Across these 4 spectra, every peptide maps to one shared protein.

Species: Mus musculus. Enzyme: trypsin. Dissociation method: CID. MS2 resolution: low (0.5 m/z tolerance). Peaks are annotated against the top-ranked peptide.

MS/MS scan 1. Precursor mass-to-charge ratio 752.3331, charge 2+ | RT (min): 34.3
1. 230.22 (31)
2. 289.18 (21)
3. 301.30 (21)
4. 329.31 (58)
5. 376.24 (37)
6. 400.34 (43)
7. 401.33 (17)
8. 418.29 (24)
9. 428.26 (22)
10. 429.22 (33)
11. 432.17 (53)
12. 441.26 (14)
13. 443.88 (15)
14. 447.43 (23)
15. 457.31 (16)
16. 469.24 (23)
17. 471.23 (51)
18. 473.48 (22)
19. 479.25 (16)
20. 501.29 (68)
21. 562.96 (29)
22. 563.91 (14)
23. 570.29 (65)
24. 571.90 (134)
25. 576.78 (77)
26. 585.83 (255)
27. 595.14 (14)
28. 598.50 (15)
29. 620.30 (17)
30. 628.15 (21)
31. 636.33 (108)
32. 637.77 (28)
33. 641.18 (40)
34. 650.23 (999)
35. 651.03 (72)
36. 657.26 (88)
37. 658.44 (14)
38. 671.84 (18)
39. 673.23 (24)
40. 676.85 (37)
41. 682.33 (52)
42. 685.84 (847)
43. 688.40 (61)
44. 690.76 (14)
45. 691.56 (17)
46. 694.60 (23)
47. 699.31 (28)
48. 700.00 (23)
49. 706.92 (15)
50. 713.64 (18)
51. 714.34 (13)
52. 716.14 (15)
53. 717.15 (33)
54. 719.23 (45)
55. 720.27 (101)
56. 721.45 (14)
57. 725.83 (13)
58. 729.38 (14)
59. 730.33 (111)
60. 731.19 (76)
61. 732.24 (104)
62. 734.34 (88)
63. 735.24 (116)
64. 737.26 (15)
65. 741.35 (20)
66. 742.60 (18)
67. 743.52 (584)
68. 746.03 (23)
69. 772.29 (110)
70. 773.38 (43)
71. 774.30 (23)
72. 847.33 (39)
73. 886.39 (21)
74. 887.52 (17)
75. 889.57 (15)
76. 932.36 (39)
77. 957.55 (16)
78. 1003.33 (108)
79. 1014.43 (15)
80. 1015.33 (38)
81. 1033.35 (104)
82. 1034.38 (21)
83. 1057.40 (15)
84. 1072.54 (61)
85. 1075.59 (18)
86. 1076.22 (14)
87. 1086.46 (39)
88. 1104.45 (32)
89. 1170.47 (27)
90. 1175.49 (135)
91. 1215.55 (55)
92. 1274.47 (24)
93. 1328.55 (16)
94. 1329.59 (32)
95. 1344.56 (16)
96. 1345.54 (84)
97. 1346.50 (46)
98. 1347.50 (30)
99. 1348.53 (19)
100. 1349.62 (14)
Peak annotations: 471.23 = y4, 571.90 = y5 +T, 732.24 = y6 +C[Carbamidomethyl], 847.33 = y7 +D, 1175.49 = y10 +VND, 329.31 = b1 +[TMT6plex]-V, 428.26 = b2 +V, 657.26 = b4 +ND, 772.29 = b5 +D, 932.36 = b6 +C[Carbamidomethyl], 1033.35 = b7 +T, 1170.47 = b8 +H, 585.83 = b8^2, 650.23 = b9^2 +E, 685.84 = b10^2 +A, 1015.33 = b7-18, 400.34 = a2, 743.52 = p-18^2, 658.44 = b4 13C, 773.38 = b5 13C, 1034.38 = b7 13C
Proposed sequence: [TMT6plex]-VVNDDC[Carbamidomethyl]THEAD, probability 99%

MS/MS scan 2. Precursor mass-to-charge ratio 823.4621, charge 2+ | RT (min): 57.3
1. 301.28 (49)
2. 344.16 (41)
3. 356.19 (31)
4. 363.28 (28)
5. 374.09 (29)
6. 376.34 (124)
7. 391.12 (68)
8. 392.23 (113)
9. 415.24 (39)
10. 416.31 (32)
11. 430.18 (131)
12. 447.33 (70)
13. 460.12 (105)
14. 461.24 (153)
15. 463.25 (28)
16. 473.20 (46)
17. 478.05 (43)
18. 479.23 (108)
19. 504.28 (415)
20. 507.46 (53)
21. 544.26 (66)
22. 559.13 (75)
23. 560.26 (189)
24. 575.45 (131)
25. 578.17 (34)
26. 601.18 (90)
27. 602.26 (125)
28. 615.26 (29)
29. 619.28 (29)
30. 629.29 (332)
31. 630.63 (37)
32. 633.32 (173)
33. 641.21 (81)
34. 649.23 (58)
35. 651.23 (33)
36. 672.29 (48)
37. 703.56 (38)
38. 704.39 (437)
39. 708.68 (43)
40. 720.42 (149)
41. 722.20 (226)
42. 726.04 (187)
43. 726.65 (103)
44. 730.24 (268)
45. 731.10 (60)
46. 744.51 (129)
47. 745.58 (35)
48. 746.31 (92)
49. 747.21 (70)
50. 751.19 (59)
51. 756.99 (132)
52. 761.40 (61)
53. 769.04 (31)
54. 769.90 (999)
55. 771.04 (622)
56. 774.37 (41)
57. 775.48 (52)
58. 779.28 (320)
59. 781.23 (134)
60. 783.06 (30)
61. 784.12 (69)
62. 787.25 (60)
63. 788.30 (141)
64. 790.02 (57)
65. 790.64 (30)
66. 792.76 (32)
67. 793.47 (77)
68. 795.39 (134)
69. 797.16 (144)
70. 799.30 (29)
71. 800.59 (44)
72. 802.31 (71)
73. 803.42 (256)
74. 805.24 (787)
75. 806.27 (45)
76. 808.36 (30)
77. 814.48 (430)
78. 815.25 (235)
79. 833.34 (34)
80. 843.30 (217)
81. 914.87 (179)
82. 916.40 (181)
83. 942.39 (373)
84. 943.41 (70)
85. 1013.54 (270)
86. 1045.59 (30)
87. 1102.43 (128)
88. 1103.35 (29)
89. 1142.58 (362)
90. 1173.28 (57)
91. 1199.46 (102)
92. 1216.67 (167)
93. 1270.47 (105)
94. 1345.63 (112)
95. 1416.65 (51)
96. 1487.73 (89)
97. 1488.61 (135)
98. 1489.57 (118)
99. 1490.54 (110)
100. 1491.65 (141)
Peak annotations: 376.34 = y1 +K[TMT6plex], 447.33 = y2 +A, 504.28 = y3 +G, 633.32 = y4 +E, 704.39 = y5 +A, 803.42 = y6 +V, 916.40 = y7 +L, 1045.59 = y8 +E, 1102.43 = y9 +G, 1216.67 = y10 +N, 1345.63 = y11 +E, 301.28 = b1 +[TMT6plex]-A, 430.18 = b2 +E, 544.26 = b3 +N, 601.18 = b4 +G, 730.24 = b5 +E, 843.30 = b6 +L, 942.39 = b7 +V, 1013.54 = b8 +A, 1142.58 = b9 +E, 1270.47 = b11 +GA, 615.26 = y4-18, 814.48 = p-18^2, 731.10 = b5 13C, 943.41 = b7 13C, 1103.35 = y9 13C
Proposed sequence: [TMT6plex]-AENGELVAEGAK[TMT6plex], probability 99%

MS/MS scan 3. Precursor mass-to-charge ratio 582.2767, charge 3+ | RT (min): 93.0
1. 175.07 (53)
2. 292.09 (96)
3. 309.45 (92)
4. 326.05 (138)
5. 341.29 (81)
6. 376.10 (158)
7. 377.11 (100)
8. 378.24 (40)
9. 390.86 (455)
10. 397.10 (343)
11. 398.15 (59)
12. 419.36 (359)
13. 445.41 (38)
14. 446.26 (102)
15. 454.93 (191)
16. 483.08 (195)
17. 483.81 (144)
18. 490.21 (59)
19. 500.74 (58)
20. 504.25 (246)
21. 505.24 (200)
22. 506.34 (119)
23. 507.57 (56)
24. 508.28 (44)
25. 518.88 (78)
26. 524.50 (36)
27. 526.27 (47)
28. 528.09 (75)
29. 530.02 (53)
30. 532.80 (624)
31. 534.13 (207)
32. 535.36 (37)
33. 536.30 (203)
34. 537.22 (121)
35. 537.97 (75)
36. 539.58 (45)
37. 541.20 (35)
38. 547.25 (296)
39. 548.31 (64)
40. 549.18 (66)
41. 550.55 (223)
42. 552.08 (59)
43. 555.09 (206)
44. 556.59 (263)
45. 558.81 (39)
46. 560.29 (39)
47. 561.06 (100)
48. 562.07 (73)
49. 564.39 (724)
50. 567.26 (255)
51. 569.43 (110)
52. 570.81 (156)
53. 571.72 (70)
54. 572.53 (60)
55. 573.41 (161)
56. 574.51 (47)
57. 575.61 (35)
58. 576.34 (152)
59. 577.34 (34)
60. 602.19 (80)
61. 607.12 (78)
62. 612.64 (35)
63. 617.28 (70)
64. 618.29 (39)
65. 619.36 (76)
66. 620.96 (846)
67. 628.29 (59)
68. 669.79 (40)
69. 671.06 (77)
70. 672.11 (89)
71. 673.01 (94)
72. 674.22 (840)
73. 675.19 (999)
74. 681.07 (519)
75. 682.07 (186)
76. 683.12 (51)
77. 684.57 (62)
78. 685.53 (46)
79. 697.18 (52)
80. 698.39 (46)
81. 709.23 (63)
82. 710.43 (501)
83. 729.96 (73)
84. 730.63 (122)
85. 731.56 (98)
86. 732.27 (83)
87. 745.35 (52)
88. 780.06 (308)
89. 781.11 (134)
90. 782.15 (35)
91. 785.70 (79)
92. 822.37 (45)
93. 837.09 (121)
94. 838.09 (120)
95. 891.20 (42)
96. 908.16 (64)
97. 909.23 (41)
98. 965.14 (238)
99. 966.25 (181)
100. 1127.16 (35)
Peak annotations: 175.07 = y1 +R, 326.05 = y2 +C[Trioxidation], 397.10 = y3 +A, 534.13 = y4 +H, 681.07 = y5 +F, 341.29 = y5^2, 780.06 = y6 +V, 390.86 = y6^2, 908.16 = y7 +Q, 454.93 = y7^2, 536.30 = y8^2 +Y, 561.06 = b3 +[TMT6plex]-DSE, 674.22 = b4 +L, 837.09 = b5 +Y, 419.36 = b5^2, 965.14 = b6 +Q, 483.08 = b6^2, 532.80 = b7^2 +V, 675.19 = b9^2 +FH, 710.43 = b10^2 +A, 785.70 = b11^2 +C[Trioxidation], 576.34 = p-18^3, 398.15 = y3 13C, 682.07 = y5 13C, 781.11 = y6 13C, 909.23 = y7 13C, 966.25 = b6 13C
Proposed sequence: [TMT6plex]-DSELYQVFHAC[Trioxidation]R, probability 90%

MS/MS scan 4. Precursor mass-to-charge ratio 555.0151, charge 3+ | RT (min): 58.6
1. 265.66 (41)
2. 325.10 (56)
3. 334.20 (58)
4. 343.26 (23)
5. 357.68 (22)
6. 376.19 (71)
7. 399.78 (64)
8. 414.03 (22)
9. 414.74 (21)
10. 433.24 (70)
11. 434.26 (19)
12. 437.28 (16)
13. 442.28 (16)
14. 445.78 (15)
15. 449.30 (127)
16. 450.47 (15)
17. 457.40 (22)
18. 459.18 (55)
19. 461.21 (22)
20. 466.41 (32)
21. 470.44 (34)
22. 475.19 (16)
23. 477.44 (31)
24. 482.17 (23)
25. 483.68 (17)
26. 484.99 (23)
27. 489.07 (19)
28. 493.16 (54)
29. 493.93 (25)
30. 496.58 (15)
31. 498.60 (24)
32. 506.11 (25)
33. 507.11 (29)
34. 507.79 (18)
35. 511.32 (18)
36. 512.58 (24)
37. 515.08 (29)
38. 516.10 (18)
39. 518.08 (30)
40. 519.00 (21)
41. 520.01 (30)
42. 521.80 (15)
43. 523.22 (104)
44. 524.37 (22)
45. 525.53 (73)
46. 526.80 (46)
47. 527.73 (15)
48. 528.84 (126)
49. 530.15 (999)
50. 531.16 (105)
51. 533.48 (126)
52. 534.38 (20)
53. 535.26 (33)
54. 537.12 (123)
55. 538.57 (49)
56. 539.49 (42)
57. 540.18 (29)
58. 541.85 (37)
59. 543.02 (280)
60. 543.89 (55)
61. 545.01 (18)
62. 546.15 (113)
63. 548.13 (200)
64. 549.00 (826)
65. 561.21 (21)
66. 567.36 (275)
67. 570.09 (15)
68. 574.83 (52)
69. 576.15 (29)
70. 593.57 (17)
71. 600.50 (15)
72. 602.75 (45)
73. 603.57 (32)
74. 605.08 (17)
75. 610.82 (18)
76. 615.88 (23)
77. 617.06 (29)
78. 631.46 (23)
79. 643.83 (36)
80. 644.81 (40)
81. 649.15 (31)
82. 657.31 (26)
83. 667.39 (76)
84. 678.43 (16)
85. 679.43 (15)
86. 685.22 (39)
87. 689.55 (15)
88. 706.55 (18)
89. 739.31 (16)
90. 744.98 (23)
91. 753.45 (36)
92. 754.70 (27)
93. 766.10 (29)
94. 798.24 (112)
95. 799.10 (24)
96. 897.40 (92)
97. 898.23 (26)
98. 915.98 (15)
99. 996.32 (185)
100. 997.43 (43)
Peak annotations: 376.19 = y1 +K[TMT6plex], 530.15 = y3 +PG, 515.08 = b3 +[TMT6plex]-LGD, 685.22 = b5 +VA, 798.24 = b6 +I, 897.40 = b7 +V, 449.30 = b7^2, 996.32 = b8 +V, 567.36 = b9^2 +H, 549.00 = p-18^3, 531.16 = y3 13C, 799.10 = b6 13C, 898.23 = b7 13C, 997.43 = b8 13C
Proposed sequence: [TMT6plex]-LGDVAIVVHPGK[TMT6plex], probability 99%

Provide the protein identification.
Dihydropyrimidinase-related protein 5 (Dpysl5, Q9EQF6).

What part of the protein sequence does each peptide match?
VVNDDCTHEAD (17-27), DSELYQVFHACR (171-182), AENGELVAEGAK (192-203), LGDVAIVVHPGK (493-504).

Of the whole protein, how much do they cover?
Covered: 47 of 564 residues = 8%.